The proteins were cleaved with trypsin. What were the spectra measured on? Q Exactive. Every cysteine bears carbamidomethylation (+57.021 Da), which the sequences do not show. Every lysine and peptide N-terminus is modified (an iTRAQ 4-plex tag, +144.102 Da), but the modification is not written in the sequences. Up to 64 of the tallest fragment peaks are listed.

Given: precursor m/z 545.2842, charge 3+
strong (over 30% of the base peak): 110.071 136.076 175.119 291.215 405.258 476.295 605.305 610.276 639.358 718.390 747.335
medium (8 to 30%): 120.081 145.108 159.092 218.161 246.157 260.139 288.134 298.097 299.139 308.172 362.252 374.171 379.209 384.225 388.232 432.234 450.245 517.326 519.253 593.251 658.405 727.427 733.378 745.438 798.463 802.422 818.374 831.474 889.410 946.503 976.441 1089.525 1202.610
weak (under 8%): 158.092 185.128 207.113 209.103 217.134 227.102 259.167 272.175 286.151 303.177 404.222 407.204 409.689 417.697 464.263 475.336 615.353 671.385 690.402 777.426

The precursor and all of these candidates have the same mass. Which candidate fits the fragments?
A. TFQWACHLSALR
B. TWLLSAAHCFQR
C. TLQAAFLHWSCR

B

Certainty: secure, 99%
Identified fragments:
immonium H	110.071
immonium F	120.081
intact tag	145.108
y1-NH3	158.092
immonium W	159.092
y1	175.119
int. AH	209.103
a1	218.161
b1	246.157
y2-NH3	286.151
int. HC	298.097
y2	303.177
y5++	374.171
y6++	409.689
b2	432.234
y3	450.245
a3	517.326
y4-NH3	593.251
y4	610.276
b4	658.405
b5-H2O	727.427
b5	745.438
y5	747.335
b6-H2O	798.463
y6	818.374
y7	889.410
y8	976.441
y9	1089.525
y10	1202.610